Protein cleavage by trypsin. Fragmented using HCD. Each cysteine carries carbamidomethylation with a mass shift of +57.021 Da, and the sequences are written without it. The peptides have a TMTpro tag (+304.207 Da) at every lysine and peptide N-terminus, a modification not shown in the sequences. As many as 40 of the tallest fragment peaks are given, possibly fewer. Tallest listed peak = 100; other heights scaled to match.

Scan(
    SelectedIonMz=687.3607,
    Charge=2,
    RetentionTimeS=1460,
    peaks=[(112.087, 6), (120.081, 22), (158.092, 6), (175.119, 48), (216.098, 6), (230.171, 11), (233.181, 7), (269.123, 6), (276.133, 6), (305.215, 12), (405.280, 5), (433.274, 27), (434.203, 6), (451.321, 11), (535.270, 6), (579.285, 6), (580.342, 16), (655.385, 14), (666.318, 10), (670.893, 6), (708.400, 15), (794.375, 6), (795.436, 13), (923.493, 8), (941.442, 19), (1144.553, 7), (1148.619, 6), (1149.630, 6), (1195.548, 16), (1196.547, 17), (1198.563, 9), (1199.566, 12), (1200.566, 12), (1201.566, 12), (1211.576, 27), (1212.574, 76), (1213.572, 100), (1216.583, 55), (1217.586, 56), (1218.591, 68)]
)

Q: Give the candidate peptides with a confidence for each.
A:
* QFQSQFER (99%)

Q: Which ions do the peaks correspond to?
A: 175.119 is y1 | 579.285 is y4 | 666.318 is y5 | 794.375 is y6 | 941.442 is y7 | 433.274 is b1 | 580.342 is b2 | 708.400 is b3 | 795.436 is b4 | 923.493 is b5 | 158.092 is y1-NH3 | 434.203 is y3-NH3 | 405.280 is a1 | 112.087 is imm. R-NH3 | 120.081 is imm. F | 305.215 is intact tag

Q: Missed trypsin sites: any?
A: It has none.

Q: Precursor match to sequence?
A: Expected m/z 687.3603; deviation +0.6 ppm.